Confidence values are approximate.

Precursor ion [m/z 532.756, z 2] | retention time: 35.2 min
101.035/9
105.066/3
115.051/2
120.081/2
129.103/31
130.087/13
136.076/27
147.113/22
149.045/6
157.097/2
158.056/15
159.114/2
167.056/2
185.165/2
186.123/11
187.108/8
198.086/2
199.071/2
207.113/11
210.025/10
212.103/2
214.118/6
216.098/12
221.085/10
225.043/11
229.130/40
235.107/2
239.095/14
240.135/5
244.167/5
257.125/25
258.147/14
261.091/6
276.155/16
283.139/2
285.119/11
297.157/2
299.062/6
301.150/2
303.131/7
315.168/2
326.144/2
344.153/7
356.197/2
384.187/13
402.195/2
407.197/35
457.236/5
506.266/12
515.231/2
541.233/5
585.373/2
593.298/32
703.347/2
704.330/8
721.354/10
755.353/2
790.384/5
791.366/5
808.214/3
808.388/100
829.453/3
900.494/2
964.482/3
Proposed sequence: [Carbamyl]-GGVSQSVMEK, 90%
Theoretical neutral mass: 1063.4968 Da; Cleavages seen: 9 of 9; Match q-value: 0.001; Protein match: (R)-2-hydroxy-4-methylpentanoate CoA-transferase (hadA, Q5U921); Location: 149-158; Protein's organism: Clostridioides difficile; Neutral mass: 1063.497 Da
Fragment assignments: [(101.035, "b1"), (129.103, "y1-H2O"), (130.087, "y1-NH3"), (147.113, "y1"), (157.097, "int GV"), (158.056, "b2"), (159.114, "int VS-CO"), (187.108, "int VS"), (198.086, "int SQ-H2O"), (216.098, "int SQ"), (229.130, "a3"), (257.125, "b3"), (258.147, "y2-H2O"), (261.091, "int ME"), (276.155, "y2"), (285.119, "int SQS-H2O"), (297.157, "y5(2+)"), (303.131, "int SQS"), (315.168, "int VSQ"), (326.144, "b4-H2O"), (344.153, "b4"), (407.197, "y3"), (506.266, "y4"), (541.233, "b6-H2O"), (593.298, "y5"), (703.347, "y6-H2O"), (704.330, "y6-NH3"), (721.354, "y6"), (790.384, "y7-H2O"), (791.366, "y7-NH3"), (808.388, "y7"), (964.482, "y9")]

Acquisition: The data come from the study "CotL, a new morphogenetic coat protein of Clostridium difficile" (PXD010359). The sample originates from Clostridioides difficile 630. Sample details: strain: 630; material: spores; extract: total spore proteins, urea 8 M. Cleavage enzyme: trypsin. Acquired on Q Exactive HF with HCD.